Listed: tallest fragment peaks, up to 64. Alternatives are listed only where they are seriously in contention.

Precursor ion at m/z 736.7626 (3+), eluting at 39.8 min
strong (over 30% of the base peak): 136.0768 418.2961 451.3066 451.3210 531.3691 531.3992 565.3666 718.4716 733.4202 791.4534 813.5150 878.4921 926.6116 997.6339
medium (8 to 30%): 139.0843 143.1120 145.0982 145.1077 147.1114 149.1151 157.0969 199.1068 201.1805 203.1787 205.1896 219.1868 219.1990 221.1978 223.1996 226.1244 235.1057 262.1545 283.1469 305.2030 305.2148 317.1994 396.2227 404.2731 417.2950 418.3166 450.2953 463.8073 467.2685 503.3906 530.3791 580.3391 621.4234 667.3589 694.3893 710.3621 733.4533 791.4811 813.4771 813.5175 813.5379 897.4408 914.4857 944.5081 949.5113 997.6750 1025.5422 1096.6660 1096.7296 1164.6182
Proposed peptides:
  [+304.2054]-LLPQGLAVYASPENK[+304.2054]	99%
Modifications: an iTRAQ 8-plex tag on the N-terminus and an iTRAQ 8-plex tag on K15
Molecular formula: C87[13C]14H166N24[15N]2O28
Calculated monoisotopic mass: 2207.2775 Da
Precursor error: -5.2 ppm
Explained intensity: 33%
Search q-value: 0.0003
Species: Felis catus
Observed mass: 2207.266 Da
Residues whose order the peaks leave open: L2-G5, V8-Y9, P12-E13
Interpreted peaks:
mz,ion
136.08,imm(Y)
305.21,cleaved tag
396.22,internal LPQG
418.30,b1
451.32,y1
503.39,a2
565.37,y2
791.45,y4
813.52,b5
878.49,y5
926.61,b6
949.51,y6
997.63,b7

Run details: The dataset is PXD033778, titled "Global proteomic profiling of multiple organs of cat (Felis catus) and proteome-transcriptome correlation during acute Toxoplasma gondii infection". The sample was obtained from Felis catus. Sample conditions: time: 7 days post-infection. The protein sample was treated with trypsin for digestion. The instrument in this experiment was TripleTOF 5600.